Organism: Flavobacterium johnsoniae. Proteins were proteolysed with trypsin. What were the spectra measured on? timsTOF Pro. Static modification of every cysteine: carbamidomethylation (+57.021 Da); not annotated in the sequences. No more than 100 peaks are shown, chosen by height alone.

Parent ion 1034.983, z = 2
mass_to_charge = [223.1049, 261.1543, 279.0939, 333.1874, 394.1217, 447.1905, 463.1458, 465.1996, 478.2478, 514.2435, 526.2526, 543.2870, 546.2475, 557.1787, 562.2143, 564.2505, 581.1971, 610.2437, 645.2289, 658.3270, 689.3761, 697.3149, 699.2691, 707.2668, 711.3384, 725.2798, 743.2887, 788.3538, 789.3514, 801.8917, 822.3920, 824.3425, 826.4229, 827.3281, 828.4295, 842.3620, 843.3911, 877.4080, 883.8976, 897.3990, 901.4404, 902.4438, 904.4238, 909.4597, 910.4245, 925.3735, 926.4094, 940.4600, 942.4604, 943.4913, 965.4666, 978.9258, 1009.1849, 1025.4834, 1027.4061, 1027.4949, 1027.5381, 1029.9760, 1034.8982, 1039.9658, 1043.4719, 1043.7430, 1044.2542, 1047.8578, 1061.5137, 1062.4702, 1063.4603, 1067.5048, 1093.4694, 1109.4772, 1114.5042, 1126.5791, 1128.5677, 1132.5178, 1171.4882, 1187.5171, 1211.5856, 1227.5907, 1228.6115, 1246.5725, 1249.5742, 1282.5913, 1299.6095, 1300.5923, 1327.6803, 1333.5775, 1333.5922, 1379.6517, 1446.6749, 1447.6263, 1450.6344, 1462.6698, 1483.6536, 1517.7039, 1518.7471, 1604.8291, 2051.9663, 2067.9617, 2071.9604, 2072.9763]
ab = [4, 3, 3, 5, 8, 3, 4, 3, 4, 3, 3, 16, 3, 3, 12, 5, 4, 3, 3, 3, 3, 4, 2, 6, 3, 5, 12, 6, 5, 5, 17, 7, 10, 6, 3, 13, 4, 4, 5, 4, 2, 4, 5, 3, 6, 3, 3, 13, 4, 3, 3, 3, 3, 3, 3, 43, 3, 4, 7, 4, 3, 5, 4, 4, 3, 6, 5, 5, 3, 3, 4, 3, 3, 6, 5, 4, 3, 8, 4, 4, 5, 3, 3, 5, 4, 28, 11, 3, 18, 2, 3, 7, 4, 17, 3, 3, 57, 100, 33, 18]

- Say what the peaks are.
  261.1543 y2; 279.0939 b2; 394.1217 b3; 465.1996 int(DYSV); 514.2435 y9^2+; 526.2526 y5-NH3; 543.2870 y5; 557.1787 b4; 725.2798 b6-H2O; 743.2887 b6; 824.3425 b7-H2O; 826.4229 y7; 842.3620 b7; 925.3735 b8-H2O; 940.4600 y8; 1027.4949 y9; 1126.5791 y10; 1227.5907 y11

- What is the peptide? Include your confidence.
  YDDYSVVTVSNPWPNANK (prob. 99%)

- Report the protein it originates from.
  Iron complex transport system substrate-binding protein (SAMN05444388_10364, A0A1M5KHX9), residues 49 to 66.

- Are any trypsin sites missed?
  Zero.